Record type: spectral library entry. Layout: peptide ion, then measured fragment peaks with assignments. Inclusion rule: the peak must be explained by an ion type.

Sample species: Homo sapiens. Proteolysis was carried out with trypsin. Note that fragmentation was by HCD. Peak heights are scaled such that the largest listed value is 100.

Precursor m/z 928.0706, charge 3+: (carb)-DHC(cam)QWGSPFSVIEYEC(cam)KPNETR
120.081	9	imm. F
136.076	16	imm. Y
175.119	14	y1
217.133	18	internal PF-CO
245.129	9	internal PF
276.166	26	y2
289.133	21	internal C(cam)K
296.099	39	b2
314.149	46	internal SPF-H2O
332.160	18	internal SPF
428.133	18	a3
431.229	10	internal PFSV
456.129	25	b3
556.193	8	a4
584.186	30	b4
598.770	8	y9 2+
599.276	15	y5-NH3
616.303	100	y5
663.295	10	y10 2+
744.396	28	y6
770.265	18	b5
827.285	22	b6
896.308	37	b7-H2O
904.428	42	y7
914.318	61	b7
934.942	11	y15 2+
1006.970	11	y17 2+
1033.469	43	y8
1100.003	12	y18 2+
1155.530	13	y19-NH3 2+
1196.533	67	y9
1227.463	19	b10-H2O
1307.565	10	y10-H2O
1308.541	10	y10-NH3
1325.574	94	y10
1438.659	63	y11
1537.728	17	y12
1624.759	22	y13
1868.879	9	y15
Match confidence: 0.99

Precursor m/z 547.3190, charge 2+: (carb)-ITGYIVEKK
129.102	100	a1
130.086	4	y1-NH3
136.076	30	imm. Y
147.113	8	y1
157.097	27	b1
240.135	18	b2-H2O
257.198	6	y2-H2O
258.145	9	b2
275.208	27	y2
297.156	15	b3-H2O
315.167	6	b3
322.140	18	internal TGY
334.176	12	internal GYI
342.202	3	internal IVE
357.214	3	internal VEK
376.223	3	internal YIV
386.240	10	y3-H2O
404.251	17	y3
433.245	5	internal GYIV
435.224	12	internal TGYI
469.273	6	y8 2+
478.231	3	b4
503.319	28	y4
616.403	24	y5
779.466	13	y6
836.488	49	y7
919.529	3	y8-H2O
937.536	61	y8
947.522	4	b8
Match confidence: 0.99

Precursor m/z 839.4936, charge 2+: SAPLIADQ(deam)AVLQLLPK
129.103	41	y1-H2O
130.086	18	y1-NH3
131.082	11	a2
147.113	33	y1
159.077	7	b2
226.155	18	y2-H2O
228.134	19	a3
238.119	7	b3-H2O
244.165	100	y2
256.129	56	b3
324.229	40	internal PLI
341.220	29	a4
351.203	20	b4-H2O
355.234	12	internal LQL
357.250	25	y3
369.214	45	b4
454.303	11	a5
464.285	12	b5-H2O
470.334	7	y4
482.299	7	b5
510.289	16	internal PLIAD
598.391	18	y5
711.473	20	y6
881.570	15	y8
1010.620	16	y9
1125.653	27	y10
1196.685	67	y11
1309.768	31	y12
Match confidence: 0.99

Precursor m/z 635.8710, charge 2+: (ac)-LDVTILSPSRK
128.107	44	a1
129.102	11	y1-H2O
147.113	15	y1
201.123	16	internal VT
243.133	17	a2
253.117	12	b2-H2O
271.129	99	b2
370.197	34	b3
453.234	53	b4-H2O
471.246	41	b4
487.297	28	y4
566.320	24	b5-H2O
574.331	77	y5
687.416	100	y6
800.498	52	y7
901.549	86	y8
1000.615	30	y9
1115.643	21	y10
Match confidence: 0.99

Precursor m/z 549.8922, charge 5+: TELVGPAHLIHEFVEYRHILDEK
102.054	15	imm. E
110.071	6	imm. H
129.102	14	y1-H2O
147.113	17	y1
155.082	8	internal GP
185.164	51	internal LV-CO
203.102	100	a2
213.159	17	internal LV
215.138	20	internal EL-CO
231.097	74	b2
243.134	13	internal EL
258.145	18	y2-H2O
276.155	40	y2
344.182	11	b3
537.294	11	y8 2+
601.821	22	y9 2+
651.355	9	y10 2+
717.058	12	y17 3+
749.399	22	y18 3+
768.402	86	y19 3+
801.424	34	y20 3+
857.947	9	y13 2+
858.443	12	y13 2+ iso1
Match confidence: 0.99